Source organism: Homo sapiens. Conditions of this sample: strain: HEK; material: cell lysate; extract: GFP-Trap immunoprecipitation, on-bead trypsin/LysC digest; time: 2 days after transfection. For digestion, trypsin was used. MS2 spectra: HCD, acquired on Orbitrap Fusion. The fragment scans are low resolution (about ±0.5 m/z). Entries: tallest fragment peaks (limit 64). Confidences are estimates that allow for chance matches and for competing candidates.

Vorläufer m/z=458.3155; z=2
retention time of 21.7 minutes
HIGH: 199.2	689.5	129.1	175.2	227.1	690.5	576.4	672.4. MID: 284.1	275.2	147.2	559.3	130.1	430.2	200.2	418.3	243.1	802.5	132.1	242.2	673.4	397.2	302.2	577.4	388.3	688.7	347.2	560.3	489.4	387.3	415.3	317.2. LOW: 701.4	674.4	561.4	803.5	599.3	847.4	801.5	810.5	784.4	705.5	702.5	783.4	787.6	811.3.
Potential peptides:
1. LILSTLKK, fair
2. LIISTLKK, speculative
The sequence fits with Ile and with Leu.
Neutral mass: 914.616 Da
Identified fragments, assuming the first:
y1-18 129.1
y1 147.2
a2 199.2
b2 227.1
y2 275.2
y3 388.3
y4 489.4
y5-17 559.3
y5-17 M+1 560.3
y5 576.4
y5 M+1 577.4
y6-17 672.4
y6-17 M+1 673.4
y6 689.5
y6 M+1 690.5
y7-18 784.4
y7 802.5
y7 M+1 803.5